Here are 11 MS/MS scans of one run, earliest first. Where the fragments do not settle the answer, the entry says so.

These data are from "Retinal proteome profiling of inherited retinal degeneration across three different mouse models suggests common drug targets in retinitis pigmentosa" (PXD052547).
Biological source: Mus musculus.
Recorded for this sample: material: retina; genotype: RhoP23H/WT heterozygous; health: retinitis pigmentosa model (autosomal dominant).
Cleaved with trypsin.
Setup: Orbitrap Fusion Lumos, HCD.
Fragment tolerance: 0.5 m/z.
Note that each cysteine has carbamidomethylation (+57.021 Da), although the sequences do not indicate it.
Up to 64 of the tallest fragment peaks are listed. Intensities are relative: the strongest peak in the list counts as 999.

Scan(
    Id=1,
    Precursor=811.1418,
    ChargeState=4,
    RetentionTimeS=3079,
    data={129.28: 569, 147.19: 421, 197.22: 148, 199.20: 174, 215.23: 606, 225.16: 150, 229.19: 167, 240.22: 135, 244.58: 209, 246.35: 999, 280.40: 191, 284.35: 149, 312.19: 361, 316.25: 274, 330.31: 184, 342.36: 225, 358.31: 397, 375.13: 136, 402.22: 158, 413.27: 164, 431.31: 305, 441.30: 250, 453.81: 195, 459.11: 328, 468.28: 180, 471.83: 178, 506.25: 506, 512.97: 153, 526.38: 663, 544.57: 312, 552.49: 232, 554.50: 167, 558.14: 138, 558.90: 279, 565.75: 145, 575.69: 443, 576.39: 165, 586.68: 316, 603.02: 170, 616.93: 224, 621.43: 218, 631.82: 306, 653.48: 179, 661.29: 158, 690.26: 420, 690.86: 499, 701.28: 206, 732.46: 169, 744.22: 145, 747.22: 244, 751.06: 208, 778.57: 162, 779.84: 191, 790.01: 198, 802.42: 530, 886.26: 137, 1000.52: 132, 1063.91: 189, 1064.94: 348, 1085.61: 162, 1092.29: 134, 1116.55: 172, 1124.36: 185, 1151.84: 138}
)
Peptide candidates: {"QTYSGIPIIVANMDTVGTFEMAVVMSQHAM": 0.40, "VETLEQDNGWRSM(ox)SQEHLNGNVLAQLEK": 0.25}
Peak identities, assuming the first: {"690.86": "y12^2", "358.31": "y3", "747.22": "b7", "468.28": "y4-18", "1085.61": "y20^2", "402.22": "y7^2", "375.13": "b3-18"}

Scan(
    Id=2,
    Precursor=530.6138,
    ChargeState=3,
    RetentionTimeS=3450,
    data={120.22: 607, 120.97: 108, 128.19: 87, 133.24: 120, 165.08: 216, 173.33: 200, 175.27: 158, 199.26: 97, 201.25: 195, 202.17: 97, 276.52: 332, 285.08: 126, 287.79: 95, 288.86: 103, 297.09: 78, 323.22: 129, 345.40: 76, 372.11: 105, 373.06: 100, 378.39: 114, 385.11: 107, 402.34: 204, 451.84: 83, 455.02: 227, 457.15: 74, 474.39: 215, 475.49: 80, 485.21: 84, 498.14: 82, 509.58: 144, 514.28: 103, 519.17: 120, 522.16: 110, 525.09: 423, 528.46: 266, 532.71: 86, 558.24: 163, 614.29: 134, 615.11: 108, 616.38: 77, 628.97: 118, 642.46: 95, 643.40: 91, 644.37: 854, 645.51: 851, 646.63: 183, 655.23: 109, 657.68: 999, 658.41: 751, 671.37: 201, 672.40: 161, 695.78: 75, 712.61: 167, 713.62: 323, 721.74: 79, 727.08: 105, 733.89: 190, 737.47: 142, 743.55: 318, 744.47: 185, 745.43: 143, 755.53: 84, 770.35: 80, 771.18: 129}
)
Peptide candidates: {"VTSLTACLVNQ(deam)NLR": 0.65, "VTSLTACLVN(deam)QNLR": 0.20, "VTSLTACLVNQN(deam)LR": 0.05}
Peak identities, assuming the first: {"525.09": "prec-18^3", "474.39": "a5", "402.34": "y3", "201.25": "b2", "744.47": "y6", "175.27": "y1", "509.58": "y8^2", "695.78": "y12^2"}

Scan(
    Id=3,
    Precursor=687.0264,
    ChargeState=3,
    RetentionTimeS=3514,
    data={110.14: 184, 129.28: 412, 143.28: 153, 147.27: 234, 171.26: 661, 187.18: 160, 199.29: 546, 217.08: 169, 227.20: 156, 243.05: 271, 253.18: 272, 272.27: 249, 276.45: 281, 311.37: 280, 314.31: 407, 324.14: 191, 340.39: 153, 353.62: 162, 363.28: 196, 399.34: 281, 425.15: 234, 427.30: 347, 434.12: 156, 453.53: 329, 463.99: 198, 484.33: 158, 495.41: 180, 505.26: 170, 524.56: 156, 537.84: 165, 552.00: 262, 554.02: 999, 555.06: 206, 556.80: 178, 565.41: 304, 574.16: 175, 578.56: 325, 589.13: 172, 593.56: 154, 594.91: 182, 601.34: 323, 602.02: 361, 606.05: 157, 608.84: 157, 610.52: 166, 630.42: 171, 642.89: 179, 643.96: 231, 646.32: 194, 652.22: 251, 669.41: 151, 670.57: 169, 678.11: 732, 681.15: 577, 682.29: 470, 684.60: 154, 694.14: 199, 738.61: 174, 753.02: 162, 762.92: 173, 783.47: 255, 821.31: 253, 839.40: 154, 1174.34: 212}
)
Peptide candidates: {"DHAIDGETLPLLTEQHLR at M+1": 0.99}
Peak identities: {"554.02": "y9^2", "253.18": "b2", "552.00": "b5", "783.47": "y6", "821.31": "b8-18", "425.15": "y3", "324.14": "b3", "110.14": "imm. H", "505.26": "y8^2", "610.52": "y10^2", "839.40": "b8"}

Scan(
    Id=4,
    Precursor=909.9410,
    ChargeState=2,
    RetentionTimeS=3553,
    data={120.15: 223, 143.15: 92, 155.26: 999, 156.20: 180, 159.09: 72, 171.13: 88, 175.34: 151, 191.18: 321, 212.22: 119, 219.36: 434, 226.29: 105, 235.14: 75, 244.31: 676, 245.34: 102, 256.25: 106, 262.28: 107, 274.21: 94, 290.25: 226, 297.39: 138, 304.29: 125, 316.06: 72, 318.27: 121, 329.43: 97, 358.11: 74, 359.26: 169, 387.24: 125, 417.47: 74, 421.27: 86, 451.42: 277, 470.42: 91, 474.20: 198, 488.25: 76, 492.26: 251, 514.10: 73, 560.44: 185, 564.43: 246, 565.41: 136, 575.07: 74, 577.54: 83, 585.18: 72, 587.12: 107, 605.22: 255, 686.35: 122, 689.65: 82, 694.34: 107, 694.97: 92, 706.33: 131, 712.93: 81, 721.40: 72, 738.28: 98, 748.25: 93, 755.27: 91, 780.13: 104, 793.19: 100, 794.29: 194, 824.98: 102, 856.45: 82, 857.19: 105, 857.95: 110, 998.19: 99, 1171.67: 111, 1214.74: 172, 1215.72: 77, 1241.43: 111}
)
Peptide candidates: {"AFASDITDPEEDK(carb)IPK": 0.90}
Peak identities: {"244.31": "y2", "219.36": "b2", "191.18": "a2", "605.22": "b6", "492.26": "b5", "290.25": "b3", "120.15": "imm. F", "474.20": "b5-18", "1214.74": "y10", "359.26": "b4-18", "706.33": "b7", "262.28": "a3", "226.29": "y2-18", "1215.72": "y10 isotope"}

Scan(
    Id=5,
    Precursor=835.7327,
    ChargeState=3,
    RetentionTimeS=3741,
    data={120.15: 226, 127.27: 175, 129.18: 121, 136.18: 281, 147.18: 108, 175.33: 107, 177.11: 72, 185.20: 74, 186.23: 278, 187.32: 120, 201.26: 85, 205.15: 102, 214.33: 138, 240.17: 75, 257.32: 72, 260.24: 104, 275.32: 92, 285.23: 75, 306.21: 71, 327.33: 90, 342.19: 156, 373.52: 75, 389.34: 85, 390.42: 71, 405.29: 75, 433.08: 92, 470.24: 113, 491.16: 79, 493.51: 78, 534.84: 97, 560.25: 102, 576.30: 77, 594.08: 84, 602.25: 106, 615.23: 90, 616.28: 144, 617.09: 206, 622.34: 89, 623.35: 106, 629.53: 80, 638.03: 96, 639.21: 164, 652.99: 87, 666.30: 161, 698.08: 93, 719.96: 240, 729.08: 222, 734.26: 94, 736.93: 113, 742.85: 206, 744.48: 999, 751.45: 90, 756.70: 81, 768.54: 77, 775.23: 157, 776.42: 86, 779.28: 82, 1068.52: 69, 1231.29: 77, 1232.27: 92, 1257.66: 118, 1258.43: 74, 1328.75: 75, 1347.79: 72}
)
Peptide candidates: {"HEQNIDCGGGYVK(carb)LFPSGLDQK": 0.90}
Peak identities: {"744.48": "y7", "136.18": "imm. Y", "120.15": "imm. F", "616.28": "b11^2", "129.18": "y1-18", "147.18": "y1", "560.25": "y5", "534.84": "b10^2", "638.03": "y11^2", "275.32": "y2", "751.45": "b13^2", "622.34": "b5", "491.16": "b4-18", "1231.29": "b11", "257.32": "y2-18", "1068.52": "b10"}

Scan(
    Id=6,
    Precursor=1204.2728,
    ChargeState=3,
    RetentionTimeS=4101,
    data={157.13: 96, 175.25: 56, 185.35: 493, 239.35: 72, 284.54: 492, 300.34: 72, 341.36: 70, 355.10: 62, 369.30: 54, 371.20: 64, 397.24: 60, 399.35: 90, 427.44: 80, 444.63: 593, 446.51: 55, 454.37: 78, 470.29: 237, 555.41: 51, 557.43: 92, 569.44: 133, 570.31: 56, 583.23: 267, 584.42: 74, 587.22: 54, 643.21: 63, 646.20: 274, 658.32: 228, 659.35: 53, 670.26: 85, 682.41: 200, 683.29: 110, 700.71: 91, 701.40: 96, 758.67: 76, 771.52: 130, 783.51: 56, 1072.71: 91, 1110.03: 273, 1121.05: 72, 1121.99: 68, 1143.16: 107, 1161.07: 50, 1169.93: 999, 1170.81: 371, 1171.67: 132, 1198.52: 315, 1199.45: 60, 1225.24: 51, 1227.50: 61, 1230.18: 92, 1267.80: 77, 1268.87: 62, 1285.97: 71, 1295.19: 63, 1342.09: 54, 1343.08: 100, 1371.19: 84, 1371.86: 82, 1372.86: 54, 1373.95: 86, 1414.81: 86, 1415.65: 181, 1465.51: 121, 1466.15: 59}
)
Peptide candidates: {"ALVIGEVTSGGCQPPQTYHVDDTHLYITIPTAR at M+1": 0.70, "ALVIGEVTSGGCQ(deam)PPQTYHVDDTHLYITIPTAR": 0.10, "ALVIGEVTSGGCQPPQ(deam)TYHVDDTHLYITIPTAR": 0.05}
Peak identities, assuming the first: {"1169.93": "y20^2", "444.63": "y4", "185.35": "b2", "284.54": "b3", "1110.03": "y30^3", "583.23": "b6", "658.32": "y6", "682.41": "b7", "771.52": "y7", "683.29": "b7 isotope", "157.13": "a2 or y1-18", "557.43": "y5", "1072.71": "y18^2", "454.37": "b5", "1267.80": "y11-18", "758.67": "y13^2", "584.42": "b6 isotope", "1121.05": "y19^2", "1285.97": "y11", "1268.87": "y11-18 isotope", "397.24": "b4", "175.25": "y1", "783.51": "b8", "1342.09": "y23^2", "369.30": "a4", "659.35": "y6 isotope", "555.41": "a6"}

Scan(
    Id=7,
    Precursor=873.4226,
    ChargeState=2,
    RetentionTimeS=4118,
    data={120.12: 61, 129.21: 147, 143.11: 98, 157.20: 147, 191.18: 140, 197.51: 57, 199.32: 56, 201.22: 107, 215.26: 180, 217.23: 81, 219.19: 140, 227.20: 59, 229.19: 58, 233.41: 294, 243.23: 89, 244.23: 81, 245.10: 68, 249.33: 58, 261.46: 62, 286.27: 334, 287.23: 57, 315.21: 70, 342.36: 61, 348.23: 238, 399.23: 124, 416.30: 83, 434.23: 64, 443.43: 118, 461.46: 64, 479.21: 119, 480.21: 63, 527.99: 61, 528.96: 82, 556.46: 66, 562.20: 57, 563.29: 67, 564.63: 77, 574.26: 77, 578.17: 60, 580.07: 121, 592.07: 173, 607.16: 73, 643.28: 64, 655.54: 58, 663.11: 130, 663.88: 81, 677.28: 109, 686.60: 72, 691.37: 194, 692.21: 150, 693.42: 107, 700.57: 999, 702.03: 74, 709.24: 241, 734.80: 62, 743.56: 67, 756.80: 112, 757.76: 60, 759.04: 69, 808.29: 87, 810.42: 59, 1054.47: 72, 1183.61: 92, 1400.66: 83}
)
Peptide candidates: {"GVEIYEPFFTQGETK at M+1": 0.90}
Peak identities: {"286.27": "b3", "691.37": "b6", "129.21": "a2 or y1-18", "157.20": "b2", "399.23": "b4", "479.21": "y8^2", "1183.61": "y10 or b10", "416.30": "y4-18", "434.23": "y4", "527.99": "y9^2", "120.12": "imm. F", "810.42": "y7"}

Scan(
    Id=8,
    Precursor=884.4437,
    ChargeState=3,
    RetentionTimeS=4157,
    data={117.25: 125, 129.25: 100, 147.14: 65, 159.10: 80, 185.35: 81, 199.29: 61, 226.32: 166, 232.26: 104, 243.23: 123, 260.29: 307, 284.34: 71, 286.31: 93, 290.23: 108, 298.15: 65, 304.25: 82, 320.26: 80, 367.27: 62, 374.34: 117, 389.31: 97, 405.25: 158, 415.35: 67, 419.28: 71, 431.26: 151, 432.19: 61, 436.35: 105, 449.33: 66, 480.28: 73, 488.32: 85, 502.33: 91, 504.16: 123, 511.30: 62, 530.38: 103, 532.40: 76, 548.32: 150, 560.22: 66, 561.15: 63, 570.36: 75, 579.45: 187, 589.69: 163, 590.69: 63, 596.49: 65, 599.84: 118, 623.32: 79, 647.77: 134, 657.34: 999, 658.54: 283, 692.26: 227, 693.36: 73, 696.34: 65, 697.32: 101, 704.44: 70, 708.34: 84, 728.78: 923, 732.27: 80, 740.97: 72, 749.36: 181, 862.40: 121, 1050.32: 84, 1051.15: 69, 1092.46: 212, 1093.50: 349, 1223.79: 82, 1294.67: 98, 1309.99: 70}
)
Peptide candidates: {"HNVEVLGILSDDVETDSVAPGENLK at M+1": 0.85}
Peak identities: {"657.34": "y6", "728.78": "y7 or y14-18^2", "260.29": "y2", "658.54": "y6 isotope", "692.26": "b6", "579.45": "b5", "749.36": "b7", "589.69": "b11^2", "243.23": "y2-17", "862.40": "b8", "374.34": "y3", "290.23": "b5^2", "129.25": "y1-18", "488.32": "b9^2", "480.28": "b4", "693.36": "b6 isotope", "560.22": "y5", "147.14": "y1", "696.34": "b13^2"}

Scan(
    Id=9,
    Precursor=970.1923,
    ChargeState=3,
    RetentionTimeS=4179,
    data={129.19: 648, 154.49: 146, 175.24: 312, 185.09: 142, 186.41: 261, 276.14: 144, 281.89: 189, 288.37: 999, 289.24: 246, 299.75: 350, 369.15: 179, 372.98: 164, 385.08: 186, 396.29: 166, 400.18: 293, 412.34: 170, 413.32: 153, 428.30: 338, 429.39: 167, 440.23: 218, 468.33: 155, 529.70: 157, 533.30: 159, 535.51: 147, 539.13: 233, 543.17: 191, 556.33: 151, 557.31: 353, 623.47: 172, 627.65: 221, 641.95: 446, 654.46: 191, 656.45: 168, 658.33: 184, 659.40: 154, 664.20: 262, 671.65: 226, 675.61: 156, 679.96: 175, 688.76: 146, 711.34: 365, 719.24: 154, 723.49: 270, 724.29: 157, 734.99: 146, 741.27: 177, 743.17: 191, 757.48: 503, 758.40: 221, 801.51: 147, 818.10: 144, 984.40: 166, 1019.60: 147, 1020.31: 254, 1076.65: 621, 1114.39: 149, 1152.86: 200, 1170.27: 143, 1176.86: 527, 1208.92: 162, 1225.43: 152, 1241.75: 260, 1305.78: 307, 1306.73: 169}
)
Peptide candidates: {"LGKEETVLATVQALQTASHLSQQADLR at M+1": 0.20, "LGKEETVLATVQALQTASHLSQQ(deam)ADLR": 0.15, "LGKEETVLATVQALQTASHLSQ(deam)QADLR": 0.15, "LGKEETVLATVQ(deam)ALQTASHLSQQADLR": 0.05}
Peak identities, assuming the first: {"288.37": "y2", "757.48": "b7", "557.31": "b5", "428.30": "b4", "175.24": "y1", "1241.75": "a12", "758.40": "b7 isotope", "658.33": "b6", "656.45": "y18^3", "984.40": "y18^2", "1208.92": "b23-18^2", "1019.60": "y19^2"}

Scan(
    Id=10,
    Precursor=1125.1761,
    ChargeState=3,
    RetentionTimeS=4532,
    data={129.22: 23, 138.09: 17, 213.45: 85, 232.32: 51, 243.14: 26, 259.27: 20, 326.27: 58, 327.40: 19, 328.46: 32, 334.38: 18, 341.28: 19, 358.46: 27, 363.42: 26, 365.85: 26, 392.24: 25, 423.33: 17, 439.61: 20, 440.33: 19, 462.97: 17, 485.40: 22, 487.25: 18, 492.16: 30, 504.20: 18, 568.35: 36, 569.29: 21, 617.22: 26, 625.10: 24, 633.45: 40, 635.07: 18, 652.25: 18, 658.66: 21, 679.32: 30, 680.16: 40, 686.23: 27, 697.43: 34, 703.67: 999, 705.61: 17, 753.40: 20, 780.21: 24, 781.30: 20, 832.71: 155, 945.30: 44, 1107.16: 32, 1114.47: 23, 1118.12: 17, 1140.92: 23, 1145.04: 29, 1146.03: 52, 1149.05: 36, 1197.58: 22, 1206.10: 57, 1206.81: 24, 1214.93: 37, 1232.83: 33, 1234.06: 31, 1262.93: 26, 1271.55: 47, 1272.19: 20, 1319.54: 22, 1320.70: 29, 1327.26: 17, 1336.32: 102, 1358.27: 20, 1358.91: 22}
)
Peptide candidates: {"KTQQ(deam)FFDEM(ox)ADPDLLEESSSLLEPNEMGR": 0.30, "KTQQFFDEM(ox)ADPDLLEESSSLLEPNEMGR at M+1": 0.25, "KTQ(deam)QFFDEM(ox)ADPDLLEESSSLLEPNEMGR": 0.25}
Peak identities, assuming the first: {"703.67": "y6", "832.71": "y7", "1336.32": "b23^2", "213.45": "b2-17", "232.32": "y2", "680.16": "b11^2", "1232.83": "y11", "358.46": "b3", "363.42": "y3", "1358.91": "b11"}

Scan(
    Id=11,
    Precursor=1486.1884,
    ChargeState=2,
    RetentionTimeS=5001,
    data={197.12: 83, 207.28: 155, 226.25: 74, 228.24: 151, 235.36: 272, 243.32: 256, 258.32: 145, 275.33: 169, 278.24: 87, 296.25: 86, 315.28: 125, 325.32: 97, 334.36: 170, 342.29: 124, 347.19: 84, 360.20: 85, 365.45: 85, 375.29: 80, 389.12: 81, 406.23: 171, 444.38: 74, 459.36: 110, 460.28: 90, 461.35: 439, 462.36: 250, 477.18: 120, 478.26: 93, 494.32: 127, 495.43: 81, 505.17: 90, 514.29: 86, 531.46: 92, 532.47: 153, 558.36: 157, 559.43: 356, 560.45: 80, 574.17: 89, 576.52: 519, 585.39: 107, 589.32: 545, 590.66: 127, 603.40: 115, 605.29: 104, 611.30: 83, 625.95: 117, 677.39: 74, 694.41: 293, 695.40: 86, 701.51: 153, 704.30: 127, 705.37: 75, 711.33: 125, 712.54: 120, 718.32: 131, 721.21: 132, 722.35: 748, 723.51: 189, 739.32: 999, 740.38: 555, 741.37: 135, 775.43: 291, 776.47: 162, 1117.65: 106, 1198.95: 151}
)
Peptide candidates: {"SFVQNYPVVSIEDPFDQDDWGAWQK at M+1": 0.85}
Peak identities: {"739.32": "b6", "722.35": "b6-17", "740.38": "b6 isotope", "589.32": "y5", "576.52": "b5", "461.35": "y3", "559.43": "b5-17", "775.43": "y6", "235.36": "b2", "723.51": "b6-17 isotope", "334.36": "b3", "275.33": "y2", "776.47": "y6 isotope", "558.36": "b5-18", "207.28": "a2", "532.47": "y4", "258.32": "y2-17", "711.33": "a6", "560.45": "b5-17 isotope"}